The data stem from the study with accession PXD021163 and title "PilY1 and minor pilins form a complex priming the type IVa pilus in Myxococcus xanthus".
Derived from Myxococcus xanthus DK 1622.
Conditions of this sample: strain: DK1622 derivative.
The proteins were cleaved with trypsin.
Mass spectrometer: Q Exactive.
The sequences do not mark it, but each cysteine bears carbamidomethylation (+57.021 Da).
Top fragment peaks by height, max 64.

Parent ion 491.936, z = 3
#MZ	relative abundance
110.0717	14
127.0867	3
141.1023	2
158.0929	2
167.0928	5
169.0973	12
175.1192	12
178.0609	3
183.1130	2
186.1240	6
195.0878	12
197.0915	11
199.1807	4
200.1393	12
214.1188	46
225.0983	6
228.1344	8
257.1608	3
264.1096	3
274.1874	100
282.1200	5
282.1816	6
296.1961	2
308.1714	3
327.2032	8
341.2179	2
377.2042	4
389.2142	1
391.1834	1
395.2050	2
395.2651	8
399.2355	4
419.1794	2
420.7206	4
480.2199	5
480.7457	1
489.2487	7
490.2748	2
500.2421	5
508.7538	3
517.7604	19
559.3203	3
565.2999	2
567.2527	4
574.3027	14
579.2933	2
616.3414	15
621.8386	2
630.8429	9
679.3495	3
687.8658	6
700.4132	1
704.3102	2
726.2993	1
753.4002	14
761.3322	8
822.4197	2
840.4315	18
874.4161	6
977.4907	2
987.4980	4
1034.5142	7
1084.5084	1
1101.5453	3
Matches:
  VNLIGHSHGGLDVR | 99%
PTMs: none; Chemical formula: C63H104N22O19; Explained intensity: 81%; Bond coverage: 12 of 13; Source protein: Lactonizing lipase (MXAN_5522, Q1D108); Protein positions: 112-125; Taxon: Myxococcus xanthus
Peaks accounted for: 110.0717: H immonium, 158.0929: y1-NH3, 167.0928: internal GH-CO, 175.1192: y1, 186.1240: a2, 195.0878: internal GH, 197.0915: b2-NH3, 200.1393: internal NL-CO, 214.1188: b2, 225.0983: internal HS, 228.1344: internal NL, 257.1608: y2-NH3, 264.1096: internal GHS-H2O, 274.1874: y2, 282.1200: internal GHS, 308.1714: internal IGH, 327.2032: b3, 341.2179: internal NLI, 377.2042: y7++, 389.2142: y3, 395.2050: internal IGHS, 419.1794: internal GHSH, 420.7206: y8++, 489.2487: y9++, 508.7538: y10-H2O++, 517.7604: y10++, 559.3203: y5, 565.2999: y11-H2O++, 574.3027: y11++, 616.3414: y6, 621.8386: y12-H2O++, 630.8429: y12++, 679.3495: y13-NH3++, 687.8658: y13++, 753.4002: y7, 822.4197: y8-H2O, 840.4315: y8, 977.4907: y9, 1034.5142: y10